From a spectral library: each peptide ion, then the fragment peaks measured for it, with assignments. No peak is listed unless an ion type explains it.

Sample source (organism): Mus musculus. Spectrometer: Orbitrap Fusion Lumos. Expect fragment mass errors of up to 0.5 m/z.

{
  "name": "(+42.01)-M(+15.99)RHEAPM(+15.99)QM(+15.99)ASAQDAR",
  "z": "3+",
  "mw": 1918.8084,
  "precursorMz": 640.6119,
  "mzs": [175.09, 245.16, 246.04, 342.23, 483.06, 528.06, 560.17, 571.18, 612.20, 619.19, 647.22, 683.23, 684.28, 718.19],
  "intensities": [22, 17, 100, 23, 32, 17, 29, 19, 27, 65, 38, 36, 15, 36],
  "annotation": ["y1", "y4^2", "y2", "b5^2", "b3", "b8^2", "y5", "y10^2", "b4", "y11^2", "y6", "b5", "b5 iso1", "y7"]
}
Conf.: 99%

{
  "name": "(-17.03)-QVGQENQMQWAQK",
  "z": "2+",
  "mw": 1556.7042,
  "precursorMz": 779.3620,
  "mzs": [129.10, 147.10, 159.09, 183.10, 211.11, 240.13, 257.11, 275.14, 346.18, 368.16, 396.15, 515.18, 525.18, 532.19, 533.19, 639.28, 642.24, 643.26, 644.28, 660.23, 661.23, 767.18, 768.10, 791.28, 792.27, 1033.37, 1162.37],
  "intensities": [61, 56, 19, 48, 31, 36, 32, 37, 82, 22, 51, 18, 36, 100, 20, 14, 16, 29, 16, 28, 14, 27, 14, 32, 16, 18, 13],
  "annotation": ["y1-H2O", "y1", "immonium W", "a2", "b2", "a3", "y2-H2O", "y2", "y3", "a4", "b4", "y4-NH3", "b5", "y4", "y4 iso1", "b6", "y5-H2O", "y5-NH3", "y5-NH3 iso1", "y5", "y5 iso1", "b7", "b7 iso1", "y6", "y6 iso1", "y8", "y9"]
}
Conf.: 99%

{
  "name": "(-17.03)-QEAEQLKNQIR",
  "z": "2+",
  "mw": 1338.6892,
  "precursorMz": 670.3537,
  "mzs": [158.04, 175.12, 241.10, 284.11, 288.17, 312.11, 416.23, 423.16, 441.16, 450.29, 514.75, 530.28, 531.31, 550.33, 569.23, 641.32, 658.27, 659.28, 682.19, 771.39, 772.33, 899.47, 900.42],
  "intensities": [9, 62, 23, 16, 19, 47, 36, 8, 54, 14, 9, 93, 26, 17, 15, 17, 100, 38, 11, 68, 35, 39, 23],
  "annotation": ["y1-NH3", "y1", "b2", "a3", "y2", "b3", "y3", "b4-H2O", "b4", "y7^2", "y8^2", "y4", "y4 iso1", "y9^2", "b5", "y5-NH3", "y5", "y5 iso1", "b6", "y6", "y6 iso1", "y7", "y7 iso1"]
}
Conf.: 99%